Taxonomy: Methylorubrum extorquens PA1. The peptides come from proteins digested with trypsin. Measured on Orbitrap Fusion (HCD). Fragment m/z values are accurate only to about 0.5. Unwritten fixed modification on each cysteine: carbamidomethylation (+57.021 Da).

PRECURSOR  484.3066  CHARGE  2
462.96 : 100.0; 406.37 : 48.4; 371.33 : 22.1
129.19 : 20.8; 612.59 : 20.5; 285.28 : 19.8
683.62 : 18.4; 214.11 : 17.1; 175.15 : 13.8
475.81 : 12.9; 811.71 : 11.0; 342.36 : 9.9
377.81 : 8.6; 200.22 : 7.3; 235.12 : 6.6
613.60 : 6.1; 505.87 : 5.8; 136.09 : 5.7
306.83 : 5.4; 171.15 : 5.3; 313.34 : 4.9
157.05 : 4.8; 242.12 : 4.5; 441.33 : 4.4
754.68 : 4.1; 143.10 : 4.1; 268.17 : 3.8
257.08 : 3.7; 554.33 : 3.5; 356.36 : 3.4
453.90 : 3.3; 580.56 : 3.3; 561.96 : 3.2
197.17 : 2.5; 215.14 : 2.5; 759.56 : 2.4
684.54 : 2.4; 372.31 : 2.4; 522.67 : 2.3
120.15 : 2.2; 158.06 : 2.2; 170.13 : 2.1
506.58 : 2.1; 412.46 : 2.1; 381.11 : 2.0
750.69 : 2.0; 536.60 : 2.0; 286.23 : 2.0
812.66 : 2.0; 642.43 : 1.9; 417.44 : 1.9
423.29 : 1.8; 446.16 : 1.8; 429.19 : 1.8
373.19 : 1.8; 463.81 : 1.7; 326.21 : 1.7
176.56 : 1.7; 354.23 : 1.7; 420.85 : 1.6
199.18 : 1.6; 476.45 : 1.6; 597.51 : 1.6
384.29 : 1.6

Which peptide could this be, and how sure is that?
{"(+43.01)-LGAAKLPVR": 0.85}

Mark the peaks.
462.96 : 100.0 unknown; 406.37 : 48.4 y8++; 371.33 : 22.1 y3+
129.19 : 20.8 a1+; 612.59 : 20.5 y5+; 285.28 : 19.8 b3+
683.62 : 18.4 y6+; 214.11 : 17.1 b2+; 175.15 : 13.8 y1+
475.81 : 12.9 unknown; 811.71 : 11.0 y8+; 342.36 : 9.9 y6++
377.81 : 8.6 y7++; 200.22 : 7.3 unknown; 235.12 : 6.6 unknown
613.60 : 6.1 y5+ M+1; 505.87 : 5.8 unknown; 136.09 : 5.7 unknown
306.83 : 5.4 y5++; 171.15 : 5.3 unknown; 313.34 : 4.9 unknown
157.05 : 4.8 unknown; 242.12 : 4.5 unknown; 441.33 : 4.4 unknown
754.68 : 4.1 y7+; 143.10 : 4.1 unknown; 268.17 : 3.8 unknown
257.08 : 3.7 unknown; 554.33 : 3.5 unknown; 356.36 : 3.4 b4+
453.90 : 3.3 unknown; 580.56 : 3.3 b6-NH3+; 561.96 : 3.2 unknown
197.17 : 2.5 unknown; 215.14 : 2.5 unknown; 759.56 : 2.4 unknown
684.54 : 2.4 y6+ M+1; 372.31 : 2.4 y3+ M+1; 522.67 : 2.3 unknown
120.15 : 2.2 unknown; 158.06 : 2.2 unknown; 170.13 : 2.1 unknown
506.58 : 2.1 unknown; 412.46 : 2.1 unknown; 381.11 : 2.0 unknown
750.69 : 2.0 unknown; 536.60 : 2.0 unknown; 286.23 : 2.0 unknown
812.66 : 2.0 y8+ M+1; 642.43 : 1.9 unknown; 417.44 : 1.9 unknown
423.29 : 1.8 unknown; 446.16 : 1.8 unknown; 429.19 : 1.8 unknown
373.19 : 1.8 unknown; 463.81 : 1.7 unknown; 326.21 : 1.7 unknown
176.56 : 1.7 unknown; 354.23 : 1.7 unknown; 420.85 : 1.6 unknown
199.18 : 1.6 unknown; 476.45 : 1.6 unknown; 597.51 : 1.6 unknown
384.29 : 1.6 unknown

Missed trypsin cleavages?
1 missed, following K5.

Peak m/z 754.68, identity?
The peak at m/z 754.68 is the ion y7+, which here means the last 7 residues (AAKLPVR), charge 1+.

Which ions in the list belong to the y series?
y1, y3, y5, y6, y7 and y8.